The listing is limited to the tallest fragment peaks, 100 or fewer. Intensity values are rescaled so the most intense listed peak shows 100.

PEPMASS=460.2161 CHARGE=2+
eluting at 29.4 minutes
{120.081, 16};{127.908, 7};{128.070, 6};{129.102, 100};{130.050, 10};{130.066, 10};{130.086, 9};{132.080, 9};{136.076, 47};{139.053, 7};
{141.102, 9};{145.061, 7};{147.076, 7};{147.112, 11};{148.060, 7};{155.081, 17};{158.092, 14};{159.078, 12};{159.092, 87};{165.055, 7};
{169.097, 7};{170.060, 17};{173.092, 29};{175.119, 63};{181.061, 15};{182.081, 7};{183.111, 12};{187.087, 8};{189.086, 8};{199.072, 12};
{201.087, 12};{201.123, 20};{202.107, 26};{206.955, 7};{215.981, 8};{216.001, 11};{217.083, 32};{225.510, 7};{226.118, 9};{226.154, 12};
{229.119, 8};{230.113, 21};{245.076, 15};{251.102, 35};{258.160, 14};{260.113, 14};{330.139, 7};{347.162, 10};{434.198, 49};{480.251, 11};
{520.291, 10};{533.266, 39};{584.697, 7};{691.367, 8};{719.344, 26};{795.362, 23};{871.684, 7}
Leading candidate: AEWVSGDR
How sure: 99%
Mods: none; Calculated mass: 918.4195 Da; Precursor mass error: -2.1 ppm; Explained intensity: 33%; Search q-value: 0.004; Specificity: one end was not made by the enzyme
Ions assigned: 158.092 -> y1-NH3+, 159.092 -> imm W, 173.092 -> a2+, 175.119 -> y1+, 201.087 -> b2+, 330.139 -> y3-NH3+, 347.162 -> y3+, 434.198 -> y4+, 533.266 -> y5+, 719.344 -> y6+

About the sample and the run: Sample conditions: material: conidial surface peptides (trypsin shaving); medium: potato dextrose agar. The peptides result from digestion with trypsin. The peptides were measured on Q Exactive HF.